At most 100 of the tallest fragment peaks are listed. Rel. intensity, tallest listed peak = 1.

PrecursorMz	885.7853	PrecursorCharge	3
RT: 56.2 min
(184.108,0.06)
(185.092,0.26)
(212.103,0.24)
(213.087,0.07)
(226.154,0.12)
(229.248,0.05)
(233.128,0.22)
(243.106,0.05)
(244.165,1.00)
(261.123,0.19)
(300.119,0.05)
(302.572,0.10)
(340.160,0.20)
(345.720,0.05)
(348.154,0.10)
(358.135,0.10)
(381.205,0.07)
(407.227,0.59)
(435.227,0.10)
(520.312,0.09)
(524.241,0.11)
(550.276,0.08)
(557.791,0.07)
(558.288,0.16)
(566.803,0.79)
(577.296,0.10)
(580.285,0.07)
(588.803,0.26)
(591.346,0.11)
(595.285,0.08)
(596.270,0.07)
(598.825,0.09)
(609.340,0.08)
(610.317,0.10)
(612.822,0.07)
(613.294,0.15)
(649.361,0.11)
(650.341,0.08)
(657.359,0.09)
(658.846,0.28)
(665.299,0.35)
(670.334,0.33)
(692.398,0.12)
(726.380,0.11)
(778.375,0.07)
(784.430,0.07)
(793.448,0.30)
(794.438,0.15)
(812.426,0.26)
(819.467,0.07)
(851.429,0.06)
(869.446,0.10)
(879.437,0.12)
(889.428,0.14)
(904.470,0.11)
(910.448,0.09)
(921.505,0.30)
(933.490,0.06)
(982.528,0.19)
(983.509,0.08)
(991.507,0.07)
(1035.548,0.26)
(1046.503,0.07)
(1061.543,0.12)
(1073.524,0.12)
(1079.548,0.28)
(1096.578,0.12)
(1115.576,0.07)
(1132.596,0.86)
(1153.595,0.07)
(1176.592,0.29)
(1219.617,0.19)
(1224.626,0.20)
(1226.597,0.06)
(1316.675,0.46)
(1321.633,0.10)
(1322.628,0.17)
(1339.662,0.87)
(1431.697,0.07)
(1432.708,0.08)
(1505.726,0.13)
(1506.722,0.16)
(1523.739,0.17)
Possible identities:
#1 YPSLTIHGINGADPSPNQTTAIYPK (prob. 0.99)
Mods: none
Theoretical neutral mass: 2654.3340 Da
Precursor mass error: +0.0 ppm
Share of listed intensity explained: 80%
Protein: Peptidase M20 dimerisation domain-containing protein (ASPBRDRAFT_164186, A0A1L9U3D3)
Position in protein: 278-302
Precursor neutral mass: 2654.334 Da
Residues whose order the peaks leave open: Y1-P2, L4-H7, P24-K25
Assignments: 184.108 int(PN-CO); 185.092 int(PS); 212.103 int(PN); 213.087 int(DP); 226.154 y2-H2O; 233.128 a2; 243.106 int(NQ); 244.165 y2; 261.123 b2; 300.119 int(DPS); 340.160 int(PNQ); 348.154 b3; 358.135 int(NGAD); 407.227 y3; 435.227 b8^2; 520.312 y4; 524.241 int(PSPNQ); 557.791 y10-H2O^2; 558.288 y10-NH3^2; 566.803 y10^2; 577.296 b11^2; 591.346 y5; 610.317 y11^2; 612.822 b12^2; 613.294 int(PNQTTA); 649.361 int(PSLTIH); 650.341 y12-NH3^2; 657.359 b6-H2O; 658.846 y12^2; 670.334 b13^2; 692.398 y6; 784.430 a7; 793.448 y7; 812.426 b7; 851.429 b8-H2O; 869.446 b8; 904.470 y8-NH3; 921.505 y8; 982.528 b9; 1035.548 y9; 1079.548 b10-NH3; 1096.578 b10; 1115.576 y10-NH3; 1132.596 y10; 1153.595 b11; 1219.617 y11; 1224.626 b12; 1316.675 y12; 1321.633 b13-H2O; 1322.628 b13-NH3; 1339.662 b13; 1431.697 y13; 1432.708 y13 iso1; 1505.726 b15-H2O; 1506.722 b15-NH3; 1523.739 b15

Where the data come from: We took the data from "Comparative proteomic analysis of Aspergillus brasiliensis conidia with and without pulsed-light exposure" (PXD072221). Sample species: Aspergillus brasiliensis CBS 101740. Experimental condition: strain: CBS 101740; material: conidia; treatment: untreated control; dose: 0 J/cm2. The digesting enzyme was trypsin. Run on Q Exactive HF.